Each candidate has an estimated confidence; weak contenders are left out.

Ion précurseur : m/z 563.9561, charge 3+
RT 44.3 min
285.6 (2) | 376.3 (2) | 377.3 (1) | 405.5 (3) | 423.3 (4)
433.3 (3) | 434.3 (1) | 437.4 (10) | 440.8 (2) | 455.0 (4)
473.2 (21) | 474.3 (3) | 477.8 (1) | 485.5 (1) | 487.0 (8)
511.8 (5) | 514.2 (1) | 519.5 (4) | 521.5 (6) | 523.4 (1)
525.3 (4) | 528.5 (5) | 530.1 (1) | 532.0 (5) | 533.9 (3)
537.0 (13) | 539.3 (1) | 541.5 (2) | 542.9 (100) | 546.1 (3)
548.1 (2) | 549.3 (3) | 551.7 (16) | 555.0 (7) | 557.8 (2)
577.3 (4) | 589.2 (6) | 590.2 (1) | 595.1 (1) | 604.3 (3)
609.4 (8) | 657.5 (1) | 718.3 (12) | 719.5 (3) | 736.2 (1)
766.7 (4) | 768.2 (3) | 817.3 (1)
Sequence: [TMT6plex]-M[Oxidation]PDM[Oxidation]HVNMPK[TMT6plex] - high
Modified residues: a TMT 6/10/11-plex tag on the N-terminus, oxidation on M1, oxidation on M4 and a TMT 6/10/11-plex tag on K10 | Molecular formula: C66[13C]8H122N16[15N]2O20S3 | Calculated mass: 1688.8454 Da | Precursor error: +0.6 ppm | Explained intensity: 26% | Bond coverage: 5 of 9 | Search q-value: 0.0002 | Measured neutral mass: 1688.846 Da
Identified fragments:
ion	m/z
b5^2	437.4
y2	473.2
y7^2	551.7
b3	589.2
b3 M+1	590.2
y3	604.3
b8^2	609.4
y4	718.3

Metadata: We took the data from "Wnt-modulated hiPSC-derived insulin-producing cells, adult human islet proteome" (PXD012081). Organism of origin: Homo sapiens. Experimental condition: run type: fraction series; material: hiPSC-derived pancreatic endocrine cells and adult pancreatic islets (mixed in TMT pool); extract: basic pH reversed-phase peptide fraction. Digestion was done with trypsin. Peptides were fragmented with CID and the spectra were recorded on Orbitrap Fusion. Fragment tolerance: 0.5 m/z.